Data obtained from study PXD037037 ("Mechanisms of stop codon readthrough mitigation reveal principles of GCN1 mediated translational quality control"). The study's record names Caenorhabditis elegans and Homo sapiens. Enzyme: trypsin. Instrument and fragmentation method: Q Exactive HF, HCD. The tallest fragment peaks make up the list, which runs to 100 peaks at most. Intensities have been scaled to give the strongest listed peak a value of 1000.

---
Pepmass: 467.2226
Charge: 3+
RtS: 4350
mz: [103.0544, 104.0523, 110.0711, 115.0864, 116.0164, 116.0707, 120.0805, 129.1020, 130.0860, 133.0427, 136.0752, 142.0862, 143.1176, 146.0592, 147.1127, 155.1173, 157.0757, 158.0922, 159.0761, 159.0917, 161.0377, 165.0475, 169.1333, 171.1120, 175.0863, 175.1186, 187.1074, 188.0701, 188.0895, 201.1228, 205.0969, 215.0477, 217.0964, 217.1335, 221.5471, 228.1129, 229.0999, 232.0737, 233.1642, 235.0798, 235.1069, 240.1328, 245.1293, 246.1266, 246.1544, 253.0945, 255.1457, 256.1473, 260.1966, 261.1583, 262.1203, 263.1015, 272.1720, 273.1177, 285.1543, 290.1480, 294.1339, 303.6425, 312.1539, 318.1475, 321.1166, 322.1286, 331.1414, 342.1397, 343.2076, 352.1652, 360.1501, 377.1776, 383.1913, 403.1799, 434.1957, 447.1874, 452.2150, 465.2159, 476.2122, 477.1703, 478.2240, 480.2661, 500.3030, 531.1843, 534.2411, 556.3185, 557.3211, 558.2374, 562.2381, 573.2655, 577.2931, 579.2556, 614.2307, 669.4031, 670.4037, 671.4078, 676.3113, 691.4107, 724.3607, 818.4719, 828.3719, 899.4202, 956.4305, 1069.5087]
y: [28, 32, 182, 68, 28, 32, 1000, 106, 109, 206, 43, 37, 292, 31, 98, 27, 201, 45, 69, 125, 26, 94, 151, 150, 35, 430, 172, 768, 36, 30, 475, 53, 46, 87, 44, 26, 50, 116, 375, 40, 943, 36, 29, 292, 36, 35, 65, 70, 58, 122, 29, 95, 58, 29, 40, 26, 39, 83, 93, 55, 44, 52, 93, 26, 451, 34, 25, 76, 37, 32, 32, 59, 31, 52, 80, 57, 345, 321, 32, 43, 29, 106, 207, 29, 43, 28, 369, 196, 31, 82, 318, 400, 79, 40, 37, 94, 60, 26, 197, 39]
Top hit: (ac)-M(ox)KFNPFVTSDR 90%
Chemical formula: C62H94N16O19S
Explained intensity: 23%
Bonds covered: 9 of 10
Observed mass: 1398.646 Da
Stretches of unproven order: M1-K2
Fragment annotation:
  175.1186 y_1
  290.1480 y_2
  377.1776 y_3
  478.2240 y_4
  577.2931 y_5
  724.3607 y_6
  318.1475 b_2
  465.2159 b_3
  579.2556 b_4
  676.3113 b_5
  158.0922 y_1-NH3
  273.1177 y_2-NH3
  360.1501 y_3-NH3
  403.1799 int. VTSD
  104.0523 imm. M
  120.0805 imm. F